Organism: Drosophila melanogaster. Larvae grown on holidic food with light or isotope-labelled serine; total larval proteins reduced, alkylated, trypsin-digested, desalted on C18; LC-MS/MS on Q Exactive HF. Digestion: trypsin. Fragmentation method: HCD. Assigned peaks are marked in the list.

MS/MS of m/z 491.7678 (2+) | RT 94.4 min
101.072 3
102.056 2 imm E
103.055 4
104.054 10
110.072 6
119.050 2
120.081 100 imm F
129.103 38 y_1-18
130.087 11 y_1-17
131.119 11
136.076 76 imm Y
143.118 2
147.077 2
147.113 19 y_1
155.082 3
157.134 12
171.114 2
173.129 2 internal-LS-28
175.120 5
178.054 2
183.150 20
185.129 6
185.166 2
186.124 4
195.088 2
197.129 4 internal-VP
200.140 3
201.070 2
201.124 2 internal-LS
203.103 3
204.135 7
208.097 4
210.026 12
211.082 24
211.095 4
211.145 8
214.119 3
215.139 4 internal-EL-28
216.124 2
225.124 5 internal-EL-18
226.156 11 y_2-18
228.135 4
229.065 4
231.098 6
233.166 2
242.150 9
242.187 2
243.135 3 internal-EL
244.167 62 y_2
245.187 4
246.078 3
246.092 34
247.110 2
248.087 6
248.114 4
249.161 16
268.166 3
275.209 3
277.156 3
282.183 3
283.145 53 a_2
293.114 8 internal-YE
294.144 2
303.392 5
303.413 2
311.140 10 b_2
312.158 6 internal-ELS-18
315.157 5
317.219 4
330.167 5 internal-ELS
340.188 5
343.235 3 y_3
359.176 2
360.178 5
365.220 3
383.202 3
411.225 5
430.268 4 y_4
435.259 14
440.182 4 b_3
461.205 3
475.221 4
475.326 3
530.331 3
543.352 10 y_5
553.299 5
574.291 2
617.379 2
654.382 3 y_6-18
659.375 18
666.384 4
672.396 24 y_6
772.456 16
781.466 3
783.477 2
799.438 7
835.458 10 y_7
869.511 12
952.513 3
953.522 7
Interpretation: FYELSVPK (prob. 0.99)
Mods: none | Share of listed intensity explained: 53% | Cleavages seen: 7 of 7 | Specificity: one end was not made by the enzyme | Stretches of unproven order: none